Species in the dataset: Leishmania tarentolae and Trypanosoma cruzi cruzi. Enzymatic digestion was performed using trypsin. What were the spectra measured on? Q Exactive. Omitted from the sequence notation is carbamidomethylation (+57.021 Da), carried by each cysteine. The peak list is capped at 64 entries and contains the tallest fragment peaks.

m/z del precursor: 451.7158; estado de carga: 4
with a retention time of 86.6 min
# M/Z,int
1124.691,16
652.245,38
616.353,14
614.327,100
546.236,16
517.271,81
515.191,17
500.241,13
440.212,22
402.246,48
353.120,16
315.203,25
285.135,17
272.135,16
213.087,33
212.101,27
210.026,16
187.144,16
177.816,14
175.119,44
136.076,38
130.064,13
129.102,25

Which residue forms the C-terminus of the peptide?
R (arginine).

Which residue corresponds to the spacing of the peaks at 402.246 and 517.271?
The step is 115.025; aspartate (D) has residue mass 115.027 and matches it.

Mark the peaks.
| m/z | ion |
|---|---|
| 175.12 | y1 |
| 402.25 | y3 |
| 517.27 | y4 |
| 614.33 | y5 |
| 285.14 | b2 |
| 652.25 | b5 |
| 546.24 | b9++ |
| 272.14 | y2-NH3 |
| 500.24 | y4-NH3 |
| 212.10 | internal PN |
| 213.09 | internal DP |
| 440.21 | internal DPNL |
| 515.19 | internal FDHD |

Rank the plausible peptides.
HFDHDPNLDVPDLNR
Match probability: 99%

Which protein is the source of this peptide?
Uncharacterized protein (LtaPh_2409100, A0A640KI98, Leishmania tarentolae), residues 273 to 287.